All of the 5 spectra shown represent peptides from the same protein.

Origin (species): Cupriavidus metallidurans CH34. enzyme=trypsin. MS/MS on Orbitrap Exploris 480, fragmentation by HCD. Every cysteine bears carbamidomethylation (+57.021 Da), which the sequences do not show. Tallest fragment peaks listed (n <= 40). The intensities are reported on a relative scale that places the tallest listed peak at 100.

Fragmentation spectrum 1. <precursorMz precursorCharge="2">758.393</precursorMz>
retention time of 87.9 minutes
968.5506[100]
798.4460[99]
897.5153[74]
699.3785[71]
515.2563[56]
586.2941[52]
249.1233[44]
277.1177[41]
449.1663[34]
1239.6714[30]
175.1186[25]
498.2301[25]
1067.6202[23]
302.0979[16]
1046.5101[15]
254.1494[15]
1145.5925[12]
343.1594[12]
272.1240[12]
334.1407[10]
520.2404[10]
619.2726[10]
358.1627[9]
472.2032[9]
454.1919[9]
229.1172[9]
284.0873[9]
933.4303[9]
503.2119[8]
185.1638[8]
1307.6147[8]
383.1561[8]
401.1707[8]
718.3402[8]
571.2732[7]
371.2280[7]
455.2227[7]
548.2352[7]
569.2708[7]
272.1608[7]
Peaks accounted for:
ion	m/z
y10	968.55
y8	798.45
y9	897.52
y7	699.38
y5	515.26
y6	586.29
a2	249.12
b2	277.12
b4	449.17
y13	1239.67
y1	175.12
y5-NH3	498.23
y11	1067.62
int. EGD	302.10
int. GDVA	343.16
int. GDV	272.12
b3	334.14
a5	520.24
b6	619.27
int. EGD-H2O	284.09
b7	718.34
b5	548.24
y6-NH3	569.27
Top candidate: FEGDVAVVLAPGGER
Match confidence: near certain

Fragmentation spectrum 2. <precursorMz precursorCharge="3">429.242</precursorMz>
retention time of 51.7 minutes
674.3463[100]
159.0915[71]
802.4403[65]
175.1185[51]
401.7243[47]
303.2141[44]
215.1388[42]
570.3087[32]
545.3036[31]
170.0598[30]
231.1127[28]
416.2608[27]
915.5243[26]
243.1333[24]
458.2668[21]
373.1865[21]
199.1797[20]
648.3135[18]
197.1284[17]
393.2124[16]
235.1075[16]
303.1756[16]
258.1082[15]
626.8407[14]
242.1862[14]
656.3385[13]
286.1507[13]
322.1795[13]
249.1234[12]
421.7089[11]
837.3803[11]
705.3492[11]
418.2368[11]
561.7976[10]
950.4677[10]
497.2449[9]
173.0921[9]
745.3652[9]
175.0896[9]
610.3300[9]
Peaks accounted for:
ion	m/z
y5	674.35
y6	802.44
y1	175.12
y6++	401.72
int. EL-CO	215.14
y4	545.30
y3	416.26
y7	915.52
int. EL	243.13
y7++	458.27
y6-NH3++	393.21
y2	303.18
b3	258.11
int. LK	242.19
y5-H2O	656.34
y2-NH3	286.15
Top candidate: GAELLKEELQR
Match confidence: near certain

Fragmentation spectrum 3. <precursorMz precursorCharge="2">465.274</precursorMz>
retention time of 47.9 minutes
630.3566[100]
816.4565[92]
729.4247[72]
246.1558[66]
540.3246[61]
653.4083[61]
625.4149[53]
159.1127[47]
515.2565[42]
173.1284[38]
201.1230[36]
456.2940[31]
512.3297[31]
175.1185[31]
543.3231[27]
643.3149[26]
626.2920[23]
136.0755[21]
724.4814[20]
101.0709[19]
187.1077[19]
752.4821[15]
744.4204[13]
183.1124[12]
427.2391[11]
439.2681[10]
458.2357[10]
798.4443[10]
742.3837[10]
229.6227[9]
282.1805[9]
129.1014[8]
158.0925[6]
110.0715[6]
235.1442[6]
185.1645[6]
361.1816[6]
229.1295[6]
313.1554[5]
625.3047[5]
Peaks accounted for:
ion	m/z
y6	630.36
y8	816.46
y7	729.42
y2	246.16
int. SV-CO	159.11
a2	173.13
b2	201.12
y4	456.29
y1	175.12
y5	543.32
int. SV	187.11
b2-H2O	183.11
y4-NH3	439.27
y8-H2O	798.44
b3-H2O	282.18
y1-NH3	158.09
y2-NH3	229.13
Top candidate: ISVSSPIAR
Match confidence: near certain

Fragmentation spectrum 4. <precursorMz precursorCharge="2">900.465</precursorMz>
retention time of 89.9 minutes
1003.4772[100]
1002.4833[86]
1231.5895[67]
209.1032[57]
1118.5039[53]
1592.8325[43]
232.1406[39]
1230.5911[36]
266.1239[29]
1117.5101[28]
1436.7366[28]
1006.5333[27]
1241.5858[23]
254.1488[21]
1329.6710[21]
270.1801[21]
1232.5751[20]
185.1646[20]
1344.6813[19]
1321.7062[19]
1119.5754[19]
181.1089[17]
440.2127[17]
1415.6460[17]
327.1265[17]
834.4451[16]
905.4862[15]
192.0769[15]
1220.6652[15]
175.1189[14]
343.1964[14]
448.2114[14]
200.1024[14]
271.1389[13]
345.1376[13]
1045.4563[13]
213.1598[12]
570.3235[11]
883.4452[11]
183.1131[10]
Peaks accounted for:
ion	m/z
y9	1002.48
y2	232.14
y11	1230.59
y10	1117.51
b14-NH3	1436.74
b3-H2O	254.15
y12	1329.67
y1	175.12
b4	343.20
y4	448.21
int. AAQ	271.14
b6	570.32
b2-H2O	183.11
Top candidate: LSAAQVIDPTQLDTDGR
Match confidence: very likely

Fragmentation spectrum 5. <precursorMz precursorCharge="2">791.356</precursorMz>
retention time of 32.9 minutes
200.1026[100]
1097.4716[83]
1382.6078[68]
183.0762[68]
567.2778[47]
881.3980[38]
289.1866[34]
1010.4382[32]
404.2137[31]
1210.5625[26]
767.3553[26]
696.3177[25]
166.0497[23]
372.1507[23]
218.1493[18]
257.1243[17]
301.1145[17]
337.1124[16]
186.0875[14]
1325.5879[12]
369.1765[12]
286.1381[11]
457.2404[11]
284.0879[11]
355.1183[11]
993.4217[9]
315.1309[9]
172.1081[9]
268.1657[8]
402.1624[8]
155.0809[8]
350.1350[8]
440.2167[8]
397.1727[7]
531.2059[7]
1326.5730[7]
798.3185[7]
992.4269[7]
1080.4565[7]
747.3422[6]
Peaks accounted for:
ion	m/z
b2	200.10
y10	1097.47
y13	1382.61
b2-NH3	183.08
y5	567.28
y8	881.40
y3	289.19
y9	1010.44
y4	404.21
y11	1210.56
y7	767.36
y6	696.32
b4	372.15
y2	218.15
b3	257.12
int. QGD	301.11
int. QG	186.09
y12	1325.59
int. GDL	286.14
y9-NH3	993.42
int. ENA	315.13
a2	172.11
int. SENA	402.16
int. YDA	350.14
b8-NH3	798.32
y9-H2O	992.43
Top candidate: AQGDLSENAEYDAAK
Match confidence: near certain

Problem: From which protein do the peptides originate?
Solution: Transcription elongation factor GreA (greA, Q1LLA5).

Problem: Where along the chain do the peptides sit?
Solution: GAELLKEELQR (25-35), AQGDLSENAEYDAAK (53-67), LSAAQVIDPTQLDTDGR (84-100), ISVSSPIAR (135-143), FEGDVAVVLAPGGER (149-163).

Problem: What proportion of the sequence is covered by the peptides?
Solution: Residue count: 67 covered of 173 total (39%).